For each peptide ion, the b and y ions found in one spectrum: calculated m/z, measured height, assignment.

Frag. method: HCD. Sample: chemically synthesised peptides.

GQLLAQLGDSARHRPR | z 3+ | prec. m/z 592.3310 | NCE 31
175.119/0.05 <y1>
186.087/0.68 <b2>
272.172/0.05 <y2>
283.169/0.01 <y4²⁺>
299.171/0.33 <b3>
396.739/0.01 <y6²⁺>
412.255/0.03 <b4>
428.273/0.01 <y3>
440.255/0.27 <y7²⁺>
483.293/0.02 <b5>
497.768/0.02 <y8²⁺>
526.279/0.15 <y9²⁺>
565.332/0.02 <y4>
582.821/0.19 <y10²⁺>
611.351/0.01 <b6>
646.850/0.34 <y11²⁺>
674.360/0.11 <b13²⁺>
682.369/1.00 <y12²⁺>
738.911/0.79 <y13²⁺>
795.453/0.55 <y14²⁺>
800.937/0.02 <b15²⁺>

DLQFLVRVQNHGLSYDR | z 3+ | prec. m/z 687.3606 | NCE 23
175.119/0.40 <y1>
229.118/0.35 <b2>
357.177/0.40 <b3>
424.206/0.08 <y7²⁺>
504.245/0.23 <b4>
540.241/0.08 <y4>
617.329/0.10 <b5>
672.842/0.37 <y11²⁺>
675.867/0.27 <b11²⁺>
704.378/0.10 <b12²⁺>
710.347/0.44 <y6>
722.376/0.56 <y12²⁺>
760.920/0.13 <b13²⁺>
778.918/0.79 <y13²⁺>
852.452/1.00 <y14²⁺>
916.482/0.75 <y15²⁺>
943.481/0.37 <b16²⁺>

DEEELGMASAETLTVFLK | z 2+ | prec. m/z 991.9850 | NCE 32
147.113/0.16 <y1>
245.077/0.93 <b2>
260.197/0.21 <y2>
374.119/0.80 <b3>
407.265/0.67 <y3>
503.162/0.77 <b4>
506.334/0.22 <y4>
607.381/0.41 <y5>
673.268/0.22 <b6>
821.513/0.13 <y7>
950.556/0.14 <y8>
1021.593/0.27 <y9>
1108.625/0.79 <y10>
1179.662/0.70 <y11>
1310.702/0.45 <y12>
1367.724/1.00 <y13>

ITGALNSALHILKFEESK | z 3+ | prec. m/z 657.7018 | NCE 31
147.113/0.07 <y1>
215.139/0.30 <b2>
234.145/0.15 <y2>
272.160/0.04 <b3>
343.198/0.10 <b4>
363.187/0.04 <y3>
492.230/0.04 <y4>
546.314/0.01 <b11²⁺>
565.814/0.04 <y9²⁺>
570.325/0.03 <b6>
622.356/0.02 <y10²⁺>
639.298/0.08 <y5>
657.357/0.20 <b7>
657.874/0.16 <y11²⁺>
701.390/0.12 <y12²⁺>
728.394/0.01 <b8>
758.412/0.28 <y13²⁺>
767.393/0.07 <y6>
814.954/0.29 <y14²⁺>
841.478/0.01 <b9>
850.473/0.12 <y15²⁺>
878.983/1.00 <y16²⁺>
880.477/0.09 <y7>
929.507/0.66 <y17²⁺>
978.537/0.02 <b10>
993.562/0.06 <y8>
1091.621/0.02 <b11>
1130.620/0.08 <y9>
1204.705/0.01 <b12>
1243.704/0.04 <y10>
1314.742/0.03 <y11>
1401.774/0.03 <y12>

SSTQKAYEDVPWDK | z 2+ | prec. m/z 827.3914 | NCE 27
147.113/0.16 <y1>
262.140/0.18 <y2>
404.178/0.09 <b4>
448.211/0.12 <b8²⁺>
448.219/0.12 <y3>
545.272/1.00 <y4>
603.310/0.25 <b6>
625.806/0.09 <y10²⁺>
644.340/0.46 <y5>
740.359/0.17 <y12²⁺>
759.367/0.13 <y6>
766.373/0.11 <b7>
888.410/0.10 <y7>
1010.443/0.35 <b9>
1051.473/0.33 <y8>
1109.511/0.48 <b10>
1122.510/0.37 <y9>
1250.605/0.25 <y10>
1507.670/0.11 <b13>

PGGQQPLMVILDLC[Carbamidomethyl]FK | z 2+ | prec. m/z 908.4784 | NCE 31
147.113/0.10 <y1>
155.081/0.08 <b2>
212.103/0.11 <b3>
294.181/0.18 <y2>
340.162/0.57 <b4>
454.212/0.25 <y3>
468.220/0.56 <b5>
565.273/0.06 <b6>
567.296/0.32 <y4>
674.872/0.02 <y11²⁺>
678.357/0.09 <b7>
682.323/0.20 <y5>
795.407/0.27 <y6>
809.397/0.11 <b8>
908.466/1.00 <b9>
908.491/1.00 <y7>
1007.559/0.20 <y8>
1021.550/0.11 <b10>
1138.600/0.14 <y9>
1249.661/0.08 <b12>
1251.684/0.10 <y10>
1348.737/0.79 <y11>
1476.795/0.02 <y12>